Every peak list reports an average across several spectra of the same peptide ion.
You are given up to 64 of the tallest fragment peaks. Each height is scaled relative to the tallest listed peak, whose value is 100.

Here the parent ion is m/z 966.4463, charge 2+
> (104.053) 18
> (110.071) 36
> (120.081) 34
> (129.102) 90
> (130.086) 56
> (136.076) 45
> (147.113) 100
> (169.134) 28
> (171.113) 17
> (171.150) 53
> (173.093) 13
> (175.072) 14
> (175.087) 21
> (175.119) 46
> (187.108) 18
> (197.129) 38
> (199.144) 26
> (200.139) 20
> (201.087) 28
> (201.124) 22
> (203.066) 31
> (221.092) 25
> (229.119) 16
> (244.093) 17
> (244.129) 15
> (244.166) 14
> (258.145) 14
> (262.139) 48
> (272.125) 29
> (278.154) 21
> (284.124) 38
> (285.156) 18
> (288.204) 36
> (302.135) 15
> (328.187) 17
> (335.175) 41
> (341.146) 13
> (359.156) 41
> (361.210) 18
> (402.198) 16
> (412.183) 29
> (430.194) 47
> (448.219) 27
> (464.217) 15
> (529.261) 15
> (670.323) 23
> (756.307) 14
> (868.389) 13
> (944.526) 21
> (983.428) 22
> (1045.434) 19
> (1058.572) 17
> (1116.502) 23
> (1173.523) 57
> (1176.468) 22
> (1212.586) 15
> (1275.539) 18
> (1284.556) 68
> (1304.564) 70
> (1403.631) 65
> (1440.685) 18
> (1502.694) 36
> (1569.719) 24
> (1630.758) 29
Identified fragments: {"104.053": "immonium M", "129.102": "y1-H2O", "130.086": "y1-NH3", "136.076": "immonium Y", "147.113": "y1", "171.113": "int AV", "171.150": "int VV-CO", "173.093": "int AE-CO", "175.072": "a2", "187.108": "int SV", "199.144": "int VV", "201.087": "int AE", "203.066": "b2", "244.129": "int SVG", "278.154": "y2", "284.124": "b3-H2O", "302.135": "b3", "335.175": "y3", "341.146": "b4-H2O", "359.156": "b4", "402.198": "a5", "412.183": "b5-H2O", "430.194": "b5", "464.217": "y4", "529.261": "b6", "1116.502": "y10", "1173.523": "y11", "1284.556": "b13", "1304.564": "y12", "1403.631": "y13", "1502.694": "y14", "1630.758": "y16"}
Hits:
  DSVGAVVMGPYADLAEGMK with a sodium ion in place of a proton (+21.982 Da); the site is not settled (0.99)
Protein: ATP synthase subunit alpha (atpA, P0ABB0) | Protein positions: 69-87 | Taxon: Escherichia coli

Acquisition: The sample was taken from Escherichia coli. Dissociation method: HCD.